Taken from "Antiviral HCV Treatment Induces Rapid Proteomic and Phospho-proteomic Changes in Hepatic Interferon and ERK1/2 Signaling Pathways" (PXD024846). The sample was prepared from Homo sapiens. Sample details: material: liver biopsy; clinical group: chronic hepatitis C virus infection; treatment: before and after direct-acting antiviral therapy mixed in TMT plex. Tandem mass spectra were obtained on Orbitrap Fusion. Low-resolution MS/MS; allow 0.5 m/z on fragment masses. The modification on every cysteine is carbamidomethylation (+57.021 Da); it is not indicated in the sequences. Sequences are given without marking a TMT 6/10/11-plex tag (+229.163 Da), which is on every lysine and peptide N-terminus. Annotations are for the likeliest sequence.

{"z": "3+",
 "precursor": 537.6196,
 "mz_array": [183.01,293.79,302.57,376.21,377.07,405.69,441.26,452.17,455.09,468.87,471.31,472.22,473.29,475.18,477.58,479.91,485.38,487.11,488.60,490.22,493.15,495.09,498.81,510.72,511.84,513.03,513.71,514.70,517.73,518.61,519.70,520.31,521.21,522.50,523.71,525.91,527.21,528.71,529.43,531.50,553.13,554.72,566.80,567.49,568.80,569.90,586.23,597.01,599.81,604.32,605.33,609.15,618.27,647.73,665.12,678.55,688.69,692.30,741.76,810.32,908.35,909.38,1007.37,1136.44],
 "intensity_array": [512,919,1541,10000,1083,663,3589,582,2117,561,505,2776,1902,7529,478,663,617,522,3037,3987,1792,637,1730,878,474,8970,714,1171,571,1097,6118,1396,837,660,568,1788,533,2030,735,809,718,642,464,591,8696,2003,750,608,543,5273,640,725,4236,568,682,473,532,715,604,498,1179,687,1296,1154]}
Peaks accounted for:
mz,ion
302.57,y3^2
376.21,y1
377.07,y1 13C
405.69,b6-H3PO4^2
455.09,b7-H3PO4^2 or b6^2
472.22,b2
475.18,y2
493.15,y6^2
519.70,b8-H3PO4^2
531.50,parent-H2O^3
568.80,b8^2
604.32,y3
605.33,y3 13C
618.27,b9^2
810.32,b6-H3PO4
908.35,b6
1007.37,b7
1136.44,b8
Candidates, best first:
- LEPGS[Phospho]DVEVK, probability 99%
Modifications: phosphorylation on S5 | Monoisotopic mass: 1609.8370 Da | Error: -0.0 ppm | Intensity explained: 52% | Source protein: ATPase family AAA domain-containing protein 2B (ATAD2B, Q9ULI0) | Protein positions: 1343-1352 | Protein's organism: Homo sapiens | Order not shown by the fragments: L1-E2, P3-G4, S5-D6